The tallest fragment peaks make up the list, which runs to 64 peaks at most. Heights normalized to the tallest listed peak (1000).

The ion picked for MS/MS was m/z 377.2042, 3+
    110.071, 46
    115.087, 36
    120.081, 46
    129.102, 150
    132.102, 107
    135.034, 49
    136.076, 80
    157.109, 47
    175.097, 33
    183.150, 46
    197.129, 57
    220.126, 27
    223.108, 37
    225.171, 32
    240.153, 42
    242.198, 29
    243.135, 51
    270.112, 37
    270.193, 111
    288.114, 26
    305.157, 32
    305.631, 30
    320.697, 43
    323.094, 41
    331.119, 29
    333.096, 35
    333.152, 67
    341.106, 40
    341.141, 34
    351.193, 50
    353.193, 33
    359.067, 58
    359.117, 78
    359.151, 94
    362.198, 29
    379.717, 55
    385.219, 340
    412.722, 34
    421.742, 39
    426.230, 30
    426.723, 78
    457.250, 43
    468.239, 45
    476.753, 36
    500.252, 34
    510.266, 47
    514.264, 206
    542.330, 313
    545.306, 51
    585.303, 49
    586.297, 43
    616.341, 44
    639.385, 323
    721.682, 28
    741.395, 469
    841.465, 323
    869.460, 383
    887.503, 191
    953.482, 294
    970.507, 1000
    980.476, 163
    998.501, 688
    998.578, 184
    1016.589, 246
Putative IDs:
  RIDEARQEL (confidence 99%)
Modified residues: none
Formula: C46H80N16O17
Monoisotopic mass: 1128.5887 Da
Backbone bonds with an ion: 7 of 8
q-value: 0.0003
Protein match: ADP-ribosylation factor 6 (ARF6, P62330)
Location: 95-103
Stretches of unproven order: R1-I2
Peak identities:
132.10  y1
242.20  a2
243.14  y2-H2O
270.19  b2
362.20  b6-H2O++
385.22  b3
426.23  b7-H2O++
426.72  b7-NH3++
514.26  b4
545.31  y4
585.30  b5
616.34  y5
741.40  b6
841.47  a7
869.46  b7
970.51  a8
998.50  b8

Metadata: This one is from Homo sapiens. Conditions of this sample: material: primary tumor tissue (colon); clinical group: mucinous adenocarcinoma; extract: HLA class I peptides (W6/32 immunoprecipitation). Protease treatment was omitted before the peptides were measured. MS/MS acquired on Orbitrap Ascend.